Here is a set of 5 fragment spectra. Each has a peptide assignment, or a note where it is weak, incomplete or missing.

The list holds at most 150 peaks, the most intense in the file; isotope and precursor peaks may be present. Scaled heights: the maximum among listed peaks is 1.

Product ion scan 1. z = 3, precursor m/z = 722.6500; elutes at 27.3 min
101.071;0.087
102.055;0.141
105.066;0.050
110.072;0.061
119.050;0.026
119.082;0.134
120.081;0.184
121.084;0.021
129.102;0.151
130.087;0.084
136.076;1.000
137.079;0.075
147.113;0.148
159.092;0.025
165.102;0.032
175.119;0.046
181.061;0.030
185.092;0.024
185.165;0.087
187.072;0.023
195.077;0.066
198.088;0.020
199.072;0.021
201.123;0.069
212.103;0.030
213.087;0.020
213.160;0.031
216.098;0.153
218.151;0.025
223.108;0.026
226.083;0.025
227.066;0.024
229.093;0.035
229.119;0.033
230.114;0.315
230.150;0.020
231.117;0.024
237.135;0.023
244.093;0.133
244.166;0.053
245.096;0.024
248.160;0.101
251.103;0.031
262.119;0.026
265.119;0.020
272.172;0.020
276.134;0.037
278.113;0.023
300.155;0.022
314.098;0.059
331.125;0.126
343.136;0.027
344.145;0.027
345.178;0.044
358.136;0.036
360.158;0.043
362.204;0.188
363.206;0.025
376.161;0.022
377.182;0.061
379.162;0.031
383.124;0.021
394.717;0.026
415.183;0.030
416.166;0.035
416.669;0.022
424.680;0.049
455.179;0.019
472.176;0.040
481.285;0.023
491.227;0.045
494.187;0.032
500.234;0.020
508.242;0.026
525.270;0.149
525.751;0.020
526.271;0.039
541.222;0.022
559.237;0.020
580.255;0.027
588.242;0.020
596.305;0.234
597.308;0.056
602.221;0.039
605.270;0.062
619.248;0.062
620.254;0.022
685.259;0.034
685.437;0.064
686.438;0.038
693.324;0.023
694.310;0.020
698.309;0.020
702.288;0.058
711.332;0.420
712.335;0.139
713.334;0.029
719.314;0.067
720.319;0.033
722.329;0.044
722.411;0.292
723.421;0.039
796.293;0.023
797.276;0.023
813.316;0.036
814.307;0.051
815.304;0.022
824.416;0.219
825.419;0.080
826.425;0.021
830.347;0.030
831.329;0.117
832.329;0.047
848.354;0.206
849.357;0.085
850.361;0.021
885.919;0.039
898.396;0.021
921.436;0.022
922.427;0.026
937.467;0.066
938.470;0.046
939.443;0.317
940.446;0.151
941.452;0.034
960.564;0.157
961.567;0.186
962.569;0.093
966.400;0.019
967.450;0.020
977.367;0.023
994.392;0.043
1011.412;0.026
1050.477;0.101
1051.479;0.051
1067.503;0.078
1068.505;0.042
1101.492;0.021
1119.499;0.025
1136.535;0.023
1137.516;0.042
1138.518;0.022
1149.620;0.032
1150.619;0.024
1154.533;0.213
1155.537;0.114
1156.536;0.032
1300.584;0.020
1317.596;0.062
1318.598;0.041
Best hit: TQFNNNEYSQDLDAYNTK selected as M+1 90%
Source protein: Apolipoprotein B-100 (APOB, P04114); Position in protein: 1985-2002
Ions assigned:
| m/z | ion |
|---|---|
| 136.076 | immonium Y |
| 711.332 | y6 |
| 939.443 | y8 |
| 230.114 | b2 |
| 596.305 | y5 |
| 824.416 | y7 |
| 1154.533 | y10 |
| 848.354 | b7 |
| 362.204 | y3 |
| 120.081 | immonium F |
| 216.098 | internal SQ |
| 940.446 | y8 13C |
| 129.102 | y1-18 |
| 525.270 | y4 |
| 147.113 | y1 |
| 102.055 | immonium E |
| 712.335 | y6 13C |
| 244.093 | internal NE |
| 331.125 | internal SQD |
| 831.329 | b7-17 |
| 1155.537 | y10 13C |
| 248.160 | y2 |
| 1050.477 | y9-17 |
| 101.071 | immonium Q |
| 849.357 | b7 13C |
| 130.087 | y1-17 |
| 825.419 | y7 13C |
| 1067.503 | y9 |
| 137.079 | immonium Y 13C |
| 201.123 | internal DL-28 |
| 719.314 | b6 |
| 1317.596 | y11 |
| 605.270 | b5 |
| 377.182 | b3 |
| 702.288 | b6-17 |
| 597.308 | y5 13C |
| 1051.479 | y9-17 13C |
| 832.329 | b7-17 13C |
| 491.227 | b4 |
| 345.178 | y3-17 |
| 994.392 | b8-17 |
| 360.158 | b3-17 |
| 1137.516 | y10-17 |
| 1068.505 | y9 13C |
| 1318.598 | y11 13C |
| 472.176 | internal NNNE |
| 526.271 | y4 13C |
| 276.134 | internal QF |
| 358.136 | internal NNE |
| 229.093 | internal NN |
| 941.452 | y8 13C2 |
| 229.119 | internal DL |
| 720.319 | b6 13C |
| 1156.536 | y10 13C2 |
| 494.187 | internal NEYS |
| 251.103 | internal YS |
| 379.162 | internal YSQ |
| 415.183 | internal DLDA |
| 830.347 | b7-18 |
| 212.103 | b2-18 |
| 713.334 | y6 13C2 |
| 343.136 | internal NNN |
| 344.145 | internal DLD |
| 262.119 | internal FN |
| 223.108 | internal YS-28 |
| 1011.412 | b8 |
| 508.242 | y4-17 |
| 363.206 | y3 13C |
| 226.083 | internal NE-18 |
| 231.117 | b2 13C |
| 245.096 | internal NE 13C |
| 693.324 | y6-18 |
| 278.113 | internal YN |
| 187.072 | internal DA |
| 921.436 | y8-18 |
| 1138.518 | y10-17 13C |
| 300.155 | internal LDA |
| 376.161 | internal FNN |
| 121.084 | immonium F 13C |
| 850.361 | b7 13C2 |
| 826.425 | y7 13C2 |
| 213.087 | b2-17 |
| 230.150 | y2-18 |
| 198.088 | internal SQ-18 |
| 588.242 | b5-17 |
| 694.310 | y6-17 |

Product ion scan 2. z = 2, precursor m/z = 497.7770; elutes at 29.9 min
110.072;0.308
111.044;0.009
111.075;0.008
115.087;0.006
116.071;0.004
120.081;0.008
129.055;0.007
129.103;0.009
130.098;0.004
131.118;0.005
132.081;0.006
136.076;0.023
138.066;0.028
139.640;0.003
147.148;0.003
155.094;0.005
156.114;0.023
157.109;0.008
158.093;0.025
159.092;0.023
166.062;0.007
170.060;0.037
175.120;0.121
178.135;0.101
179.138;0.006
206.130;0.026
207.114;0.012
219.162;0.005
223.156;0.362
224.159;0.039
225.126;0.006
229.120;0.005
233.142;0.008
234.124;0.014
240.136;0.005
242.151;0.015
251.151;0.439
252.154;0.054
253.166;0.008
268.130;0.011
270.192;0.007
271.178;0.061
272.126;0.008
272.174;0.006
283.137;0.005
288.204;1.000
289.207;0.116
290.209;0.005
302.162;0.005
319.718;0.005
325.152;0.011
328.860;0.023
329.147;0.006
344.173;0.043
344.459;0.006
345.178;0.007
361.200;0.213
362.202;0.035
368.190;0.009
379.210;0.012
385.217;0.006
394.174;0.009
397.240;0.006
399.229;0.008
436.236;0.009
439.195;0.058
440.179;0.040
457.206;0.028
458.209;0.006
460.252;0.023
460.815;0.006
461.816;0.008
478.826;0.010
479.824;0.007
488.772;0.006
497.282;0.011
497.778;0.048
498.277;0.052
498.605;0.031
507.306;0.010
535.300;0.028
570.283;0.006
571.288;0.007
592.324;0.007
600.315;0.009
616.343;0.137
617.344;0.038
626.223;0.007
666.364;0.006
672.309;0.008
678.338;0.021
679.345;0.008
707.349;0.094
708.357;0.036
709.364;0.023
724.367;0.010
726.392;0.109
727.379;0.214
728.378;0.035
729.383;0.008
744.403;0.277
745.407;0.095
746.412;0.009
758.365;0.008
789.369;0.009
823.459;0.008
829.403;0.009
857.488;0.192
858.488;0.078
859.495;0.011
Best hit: HLQGVGDLR 99%
Source protein: Protein FAM81B (FAM81B, Q96LP2); Position in protein: 206-214
Ions assigned:
| m/z | ion |
|---|---|
| 288.204 | y2 |
| 251.151 | b2 |
| 223.156 | a2 |
| 110.072 | immonium H |
| 744.403 | y7 |
| 727.379 | y7-17 |
| 361.200 | b3-18 |
| 857.488 | y8 |
| 616.343 | y6 |
| 175.120 | y1 |
| 289.207 | y2 13C |
| 726.392 | y7-18 |
| 745.407 | y7 13C |
| 707.349 | b7 |
| 858.488 | y8 13C |
| 271.178 | y2-17 |
| 252.154 | b2 13C |
| 498.277 | p^2 13C |
| 497.778 | p^2 |
| 224.159 | a2 13C |
| 617.344 | y6 13C |
| 708.357 | b7 13C |
| 728.378 | y7-17 13C |
| 362.202 | b3-18 13C |
| 535.300 | b5 |
| 158.093 | y1-17 |
| 709.364 | b7 13C2 |
| 460.252 | y4 |
| 242.151 | internal LQ |
| 379.210 | b3 |
| 859.495 | y8 13C2 |
| 507.306 | a5 |
| 436.236 | b4 |
| 746.412 | y7 13C2 |
| 111.075 | immonium H 13C |
| 157.109 | y1-18 |
| 272.126 | internal VGD |
| 233.142 | b2-18 |
| 729.383 | y7-17 13C2 |
| 270.192 | y2-18 |
| 592.324 | b6 |
| 329.147 | internal GVGD |
| 488.772 | p-18^2 |
| 385.217 | y3-18 |
| 290.209 | y2 13C2 |
| 229.120 | internal DL |

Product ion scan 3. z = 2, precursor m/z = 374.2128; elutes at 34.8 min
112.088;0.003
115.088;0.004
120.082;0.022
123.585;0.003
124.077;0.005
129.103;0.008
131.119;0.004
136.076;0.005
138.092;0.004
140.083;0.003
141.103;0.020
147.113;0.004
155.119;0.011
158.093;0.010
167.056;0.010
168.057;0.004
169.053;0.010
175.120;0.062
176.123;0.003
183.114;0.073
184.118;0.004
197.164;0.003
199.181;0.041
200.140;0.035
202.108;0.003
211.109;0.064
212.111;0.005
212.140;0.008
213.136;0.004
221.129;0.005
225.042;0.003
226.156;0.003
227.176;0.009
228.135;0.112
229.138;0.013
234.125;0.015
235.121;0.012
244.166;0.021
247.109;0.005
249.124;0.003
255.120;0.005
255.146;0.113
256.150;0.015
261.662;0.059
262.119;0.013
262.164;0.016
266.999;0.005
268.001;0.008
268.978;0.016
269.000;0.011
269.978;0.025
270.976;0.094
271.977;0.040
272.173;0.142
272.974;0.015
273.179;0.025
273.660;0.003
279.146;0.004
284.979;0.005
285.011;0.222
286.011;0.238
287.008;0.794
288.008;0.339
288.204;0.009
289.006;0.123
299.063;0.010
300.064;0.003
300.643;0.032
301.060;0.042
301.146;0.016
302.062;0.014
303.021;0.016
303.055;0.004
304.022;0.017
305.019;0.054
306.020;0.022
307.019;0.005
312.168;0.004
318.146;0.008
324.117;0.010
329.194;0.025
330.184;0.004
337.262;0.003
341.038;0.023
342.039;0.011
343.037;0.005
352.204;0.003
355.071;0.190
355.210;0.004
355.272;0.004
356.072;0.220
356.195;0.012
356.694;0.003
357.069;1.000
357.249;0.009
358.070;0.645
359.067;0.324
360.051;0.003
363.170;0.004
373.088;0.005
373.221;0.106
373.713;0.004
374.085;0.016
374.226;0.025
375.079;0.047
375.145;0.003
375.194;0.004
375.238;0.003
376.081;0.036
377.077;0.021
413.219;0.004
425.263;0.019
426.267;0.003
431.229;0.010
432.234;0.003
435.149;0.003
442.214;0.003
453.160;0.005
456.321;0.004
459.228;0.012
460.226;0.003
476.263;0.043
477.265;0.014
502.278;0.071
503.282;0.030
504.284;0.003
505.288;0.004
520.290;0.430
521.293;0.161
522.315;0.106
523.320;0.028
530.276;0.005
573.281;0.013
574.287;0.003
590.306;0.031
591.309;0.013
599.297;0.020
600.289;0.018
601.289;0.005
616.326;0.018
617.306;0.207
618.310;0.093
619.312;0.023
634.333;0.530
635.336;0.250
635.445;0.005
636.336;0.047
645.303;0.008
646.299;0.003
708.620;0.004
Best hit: INFTPR 95%
Source protein: Dynein axonemal assembly factor 4 (DNAAF4, Q8WXU2); Position in protein: 240-245
Ions assigned:
| m/z | ion |
|---|---|
| 634.333 | y5 |
| 520.290 | y4 |
| 635.336 | y5 13C |
| 617.306 | y5-17 |
| 521.293 | y4 13C |
| 272.173 | y2 |
| 255.146 | y2-17 |
| 228.135 | b2 |
| 618.310 | y5-17 13C |
| 502.278 | y4-18 |
| 211.109 | b2-17 |
| 175.120 | y1 |
| 636.336 | y5 13C2 |
| 200.140 | a2 |
| 503.282 | y4-18 13C |
| 273.179 | y2 13C |
| 619.312 | y5-17 13C2 |
| 120.082 | immonium F |
| 616.326 | y5-18 |
| 256.150 | y2-17 13C |
| 229.138 | b2 13C |
| 459.228 | b4-17 |
| 356.195 | y3-17 |
| 158.093 | y1-17 |
| 212.111 | b2-17 13C |
| 355.210 | y3-18 |
| 363.170 | internal NFT |
| 504.284 | y4-18 13C2 |
| 112.088 | immonium R-17 |
| 176.123 | y1 13C |

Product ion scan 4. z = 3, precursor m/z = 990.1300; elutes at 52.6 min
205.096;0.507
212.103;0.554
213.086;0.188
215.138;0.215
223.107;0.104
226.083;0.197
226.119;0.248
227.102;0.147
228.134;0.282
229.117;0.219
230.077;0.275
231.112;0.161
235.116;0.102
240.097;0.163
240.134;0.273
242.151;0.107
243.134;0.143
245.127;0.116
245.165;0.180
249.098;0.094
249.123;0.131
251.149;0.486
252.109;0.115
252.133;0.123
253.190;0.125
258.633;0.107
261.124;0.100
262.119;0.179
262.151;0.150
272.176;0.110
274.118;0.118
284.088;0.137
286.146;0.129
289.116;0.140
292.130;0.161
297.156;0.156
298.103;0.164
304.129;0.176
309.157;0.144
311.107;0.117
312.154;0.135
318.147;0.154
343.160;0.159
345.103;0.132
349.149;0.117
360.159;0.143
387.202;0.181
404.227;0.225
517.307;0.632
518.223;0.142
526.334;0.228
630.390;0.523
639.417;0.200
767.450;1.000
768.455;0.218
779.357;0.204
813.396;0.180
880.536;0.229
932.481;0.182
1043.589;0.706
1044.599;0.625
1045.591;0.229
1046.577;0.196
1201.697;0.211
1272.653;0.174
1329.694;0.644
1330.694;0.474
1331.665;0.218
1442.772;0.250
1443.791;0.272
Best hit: GFGSLN[Deamidated]DEGEGEFWLGNDYLHLLTQR 80% or GFGSLNDEGEGEFWLGNDYLHLLTQR selected as M+1 10%
Either deamidation, or the instrument picked a heavier isotope.
Source protein: Fibrinogen alpha chain (FGA, P02671); Position in protein: 695-720
Ions assigned, assuming the first:
| m/z | ion |
|---|---|
| 767.450 | y6 |
| 1043.589 | y8 |
| 1329.694 | y11 |
| 517.307 | y4 |
| 1044.599 | y8 13C |
| 630.390 | y5 |
| 205.096 | b2 |
| 1330.694 | y11 13C |
| 1442.772 | y12 |
| 880.536 | y7 |
| 404.227 | y3 |
| 768.455 | y6 13C |
| 387.202 | y3-17 |
| 262.119 | b3 |
| 1272.653 | y10 |
| 292.130 | internal FGS |
| 286.146 | y2-17 |
| 274.118 | internal FGS-18 |
| 349.149 | b4 |

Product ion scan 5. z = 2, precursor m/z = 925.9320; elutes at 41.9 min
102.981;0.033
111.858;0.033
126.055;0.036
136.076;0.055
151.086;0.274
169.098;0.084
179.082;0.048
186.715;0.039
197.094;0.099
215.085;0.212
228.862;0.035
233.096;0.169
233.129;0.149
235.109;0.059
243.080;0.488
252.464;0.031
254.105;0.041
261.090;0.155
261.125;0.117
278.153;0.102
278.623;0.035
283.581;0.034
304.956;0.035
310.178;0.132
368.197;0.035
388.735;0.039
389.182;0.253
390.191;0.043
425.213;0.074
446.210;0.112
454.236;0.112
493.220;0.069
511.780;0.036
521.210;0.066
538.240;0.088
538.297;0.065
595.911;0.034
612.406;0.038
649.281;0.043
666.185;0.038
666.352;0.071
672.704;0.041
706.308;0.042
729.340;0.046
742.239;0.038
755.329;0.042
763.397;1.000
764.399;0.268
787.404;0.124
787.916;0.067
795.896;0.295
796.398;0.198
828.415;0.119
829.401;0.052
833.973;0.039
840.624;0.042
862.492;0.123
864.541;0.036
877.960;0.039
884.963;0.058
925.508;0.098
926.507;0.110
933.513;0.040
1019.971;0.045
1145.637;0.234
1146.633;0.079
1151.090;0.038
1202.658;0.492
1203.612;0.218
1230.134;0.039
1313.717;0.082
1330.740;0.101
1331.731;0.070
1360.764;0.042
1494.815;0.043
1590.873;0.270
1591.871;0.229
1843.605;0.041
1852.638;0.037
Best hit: [Acetyl]-M[Oxidation]APYQGPDAVPGALDYK 90%
Source protein: Alpha-actinin-4 (ACTN4, O43707); Position in protein: 883-899
Ions assigned:
| m/z | ion |
|---|---|
| 763.397 | y7 |
| 243.080 | b2-18 |
| 795.896 | y15^2 |
| 764.399 | y7 13C |
| 389.182 | internal PYQ |
| 796.398 | y15^2 13C |
| 233.096 | a2 |
| 261.090 | b2 |
| 310.178 | y2 |
| 454.236 | internal PGALD |
| 197.094 | b2-64 |
| 425.213 | y3 |
| 666.352 | y6 |
| 521.210 | b4 |
| 538.297 | y4 |
| 136.076 | immonium Y |
| 649.281 | b5 |
| 933.513 | y9 |

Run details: Derived from Homo sapiens. Digested with trypsin. These are HCD spectra.